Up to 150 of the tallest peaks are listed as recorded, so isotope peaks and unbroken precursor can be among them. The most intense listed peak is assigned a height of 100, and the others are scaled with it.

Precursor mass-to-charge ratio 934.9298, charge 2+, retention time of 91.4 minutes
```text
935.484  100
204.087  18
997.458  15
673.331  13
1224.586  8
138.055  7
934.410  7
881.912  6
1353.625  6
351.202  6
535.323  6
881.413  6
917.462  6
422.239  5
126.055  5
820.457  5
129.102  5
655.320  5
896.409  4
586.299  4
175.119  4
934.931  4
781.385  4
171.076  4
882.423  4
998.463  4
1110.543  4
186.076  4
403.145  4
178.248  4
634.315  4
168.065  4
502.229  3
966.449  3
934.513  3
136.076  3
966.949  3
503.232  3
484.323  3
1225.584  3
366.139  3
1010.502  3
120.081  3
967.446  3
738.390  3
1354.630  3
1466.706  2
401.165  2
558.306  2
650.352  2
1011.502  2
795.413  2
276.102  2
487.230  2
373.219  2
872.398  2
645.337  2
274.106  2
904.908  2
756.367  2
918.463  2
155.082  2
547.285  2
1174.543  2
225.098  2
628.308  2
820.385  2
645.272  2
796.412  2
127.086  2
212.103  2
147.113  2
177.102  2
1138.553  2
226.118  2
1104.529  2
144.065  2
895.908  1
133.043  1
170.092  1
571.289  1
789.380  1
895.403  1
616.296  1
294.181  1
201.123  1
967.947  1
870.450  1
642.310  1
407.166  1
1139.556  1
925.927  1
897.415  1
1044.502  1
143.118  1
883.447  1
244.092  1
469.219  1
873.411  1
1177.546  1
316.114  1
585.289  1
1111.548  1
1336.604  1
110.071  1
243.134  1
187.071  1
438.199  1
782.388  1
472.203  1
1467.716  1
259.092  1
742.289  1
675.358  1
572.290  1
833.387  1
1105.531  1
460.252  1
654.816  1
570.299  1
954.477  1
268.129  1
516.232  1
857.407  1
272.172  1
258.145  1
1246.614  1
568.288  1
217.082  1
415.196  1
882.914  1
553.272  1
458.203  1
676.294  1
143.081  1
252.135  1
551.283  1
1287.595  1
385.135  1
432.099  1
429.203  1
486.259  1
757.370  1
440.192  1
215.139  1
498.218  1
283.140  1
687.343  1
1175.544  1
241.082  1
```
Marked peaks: {"175.119": "y1", "373.219": "y3", "460.252": "y4", "547.285": "y5", "634.315": "y6", "781.385": "y7", "896.409": "y8", "997.458": "y9", "1110.543": "y10", "1224.586": "y11", "1353.625": "y12", "1466.706": "y13", "274.106": "b3", "403.145": "b4", "516.232": "b5", "645.272": "b6", "872.398": "b8", "440.192": "y8-17^2", "1336.604": "y12-17", "789.380": "y14-18^2", "385.135": "b4-18", "498.218": "b5-18", "742.289": "b7-17", "925.927": "precursor-18^2", "934.931": "precursor^2", "316.114": "GEE internal", "120.081": "immonium F", "782.388": "y7 M+1", "897.415": "y8 M+1", "998.463": "y9 M+1", "1111.548": "y10 M+1", "1225.584": "y11 M+1", "1354.630": "y12 M+1", "1467.716": "y13 M+1"}
Likeliest peptide: SGEELENITDFSSSPTR
Confidence in the match: secure, 99%
PTMs: none; Mass error: +0.8 ppm; Backbone bonds with an ion: 13 of 16; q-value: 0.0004; Protein: Target of Nesh-SH3 (ABI3BP, Q7Z7G0); Organism: Homo sapiens; Observed mass: 1867.845 Da; Peptide ends: one end was not made by the enzyme; Order not fixed by the main ion series: S1-E3, P15-T16

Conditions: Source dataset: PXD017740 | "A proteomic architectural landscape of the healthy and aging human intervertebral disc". Source organism: Homo sapiens. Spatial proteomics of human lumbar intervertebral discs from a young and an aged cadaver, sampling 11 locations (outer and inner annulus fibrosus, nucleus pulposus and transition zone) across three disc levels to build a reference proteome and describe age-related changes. The sample: material: intervertebral disc; extract: 4M guanidine hydrochloride extract, tryptic peptides; fraction: high pH reversed-phase fraction 2. The digest was prepared with trypsin. Instrument: Orbitrap Fusion Lumos; fragmentation: HCD.